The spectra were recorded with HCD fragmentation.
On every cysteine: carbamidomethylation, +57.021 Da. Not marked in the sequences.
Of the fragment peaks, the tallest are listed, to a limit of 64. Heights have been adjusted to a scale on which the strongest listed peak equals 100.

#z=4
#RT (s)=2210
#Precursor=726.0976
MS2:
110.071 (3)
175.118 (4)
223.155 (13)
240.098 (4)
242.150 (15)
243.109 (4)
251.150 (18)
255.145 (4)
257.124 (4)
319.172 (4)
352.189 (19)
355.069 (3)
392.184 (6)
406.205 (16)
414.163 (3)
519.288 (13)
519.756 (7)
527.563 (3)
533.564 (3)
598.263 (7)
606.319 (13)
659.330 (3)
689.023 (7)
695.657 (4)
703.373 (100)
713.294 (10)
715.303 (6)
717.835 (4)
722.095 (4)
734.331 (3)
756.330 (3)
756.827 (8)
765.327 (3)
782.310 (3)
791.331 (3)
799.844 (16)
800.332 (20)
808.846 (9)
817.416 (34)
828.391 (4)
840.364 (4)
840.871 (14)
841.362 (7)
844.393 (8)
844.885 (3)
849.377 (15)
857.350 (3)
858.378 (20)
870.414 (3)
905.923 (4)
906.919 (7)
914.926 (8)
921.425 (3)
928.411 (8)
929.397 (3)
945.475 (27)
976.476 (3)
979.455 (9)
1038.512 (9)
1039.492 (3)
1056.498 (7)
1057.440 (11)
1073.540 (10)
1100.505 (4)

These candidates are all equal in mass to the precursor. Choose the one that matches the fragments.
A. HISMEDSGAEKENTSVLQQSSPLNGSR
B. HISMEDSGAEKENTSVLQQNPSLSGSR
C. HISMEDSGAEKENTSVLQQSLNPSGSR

B, sequence HISMEDSGAEKENTSVLQQNPSLSGSR. Looking at matched b and y ions, we get 16 for A, 21 for B and 17 for C.

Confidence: 0.99
Explained peaks: [(175.12, "y(1)"), (319.17, "y(3)"), (406.21, "y(4)"), (519.29, "y(5)"), (606.32, "y(6)"), (703.37, "y(7)"), (352.19, "y(7)++"), (817.42, "y(8)"), (945.48, "y(9)"), (1073.54, "y(10)"), (251.15, "b(2)"), (598.26, "b(5)"), (713.29, "b(6)"), (800.33, "b(7)"), (857.35, "b(8)"), (1057.44, "b(10)"), (765.33, "b(14)++"), (808.85, "b(15)++"), (858.38, "b(16)++"), (914.93, "b(17)++"), (695.66, "b(19)+++"), (1056.50, "y(10)-NH3"), (782.31, "b(7)-H2O"), (756.33, "b(14)-H2O++"), (756.83, "b(14)-NH3++"), (799.84, "b(15)-H2O++"), (849.38, "b(16)-H2O++"), (905.92, "b(17)-H2O++"), (223.16, "a(2)"), (242.15, "int LQ"), (243.11, "int QN"), (257.12, "int QQ"), (110.07, "imm H")]